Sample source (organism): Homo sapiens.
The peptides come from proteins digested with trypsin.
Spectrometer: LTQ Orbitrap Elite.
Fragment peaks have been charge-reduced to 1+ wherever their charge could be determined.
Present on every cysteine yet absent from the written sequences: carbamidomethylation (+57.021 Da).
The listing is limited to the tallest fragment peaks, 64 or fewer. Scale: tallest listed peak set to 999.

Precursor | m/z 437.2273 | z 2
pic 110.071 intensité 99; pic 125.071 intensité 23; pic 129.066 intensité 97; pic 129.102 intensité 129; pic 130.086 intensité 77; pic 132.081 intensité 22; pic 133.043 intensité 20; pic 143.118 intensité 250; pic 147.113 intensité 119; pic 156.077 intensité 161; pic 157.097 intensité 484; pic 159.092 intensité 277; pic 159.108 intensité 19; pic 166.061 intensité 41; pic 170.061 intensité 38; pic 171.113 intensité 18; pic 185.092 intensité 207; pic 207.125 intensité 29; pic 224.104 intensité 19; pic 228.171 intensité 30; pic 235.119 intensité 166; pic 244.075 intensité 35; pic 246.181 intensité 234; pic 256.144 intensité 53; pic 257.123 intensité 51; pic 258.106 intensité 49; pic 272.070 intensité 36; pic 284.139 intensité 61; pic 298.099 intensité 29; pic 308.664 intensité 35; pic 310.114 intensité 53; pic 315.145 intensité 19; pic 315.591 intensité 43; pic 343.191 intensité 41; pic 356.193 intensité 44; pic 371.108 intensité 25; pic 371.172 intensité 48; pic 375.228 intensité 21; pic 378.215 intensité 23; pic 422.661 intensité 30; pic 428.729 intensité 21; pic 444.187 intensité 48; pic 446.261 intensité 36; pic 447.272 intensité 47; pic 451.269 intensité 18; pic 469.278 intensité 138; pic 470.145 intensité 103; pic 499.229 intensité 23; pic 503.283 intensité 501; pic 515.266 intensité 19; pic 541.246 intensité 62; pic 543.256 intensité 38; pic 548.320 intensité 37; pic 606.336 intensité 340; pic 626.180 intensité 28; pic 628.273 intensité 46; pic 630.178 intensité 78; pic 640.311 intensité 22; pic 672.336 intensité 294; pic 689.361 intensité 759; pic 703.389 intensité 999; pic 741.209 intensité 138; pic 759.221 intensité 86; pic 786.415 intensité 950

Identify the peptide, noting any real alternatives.
* SPWGAEVK (confident, 99%)

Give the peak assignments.
147.113 (y1), 246.181 (y2), 375.228 (y3), 446.261 (y4), 503.283 (y5), 689.361 (y6), 786.415 (y7), 185.092 (b2), 371.172 (b3), 499.229 (b5), 628.273 (b6), 129.102 (y1-18), 130.086 (y1-17), 228.171 (y2-18), 672.336 (y6-17), 157.097 (a2), 129.066 (int. GA), 256.144 (int. PW-28), 258.106 (int. GAE), 284.139 (int. PW), 315.145 (int. WGA), 444.187 (int. WGAE), 640.311 (int. PWGAEV), 159.092 (Imm-W)

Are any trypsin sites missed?
No missed cleavages.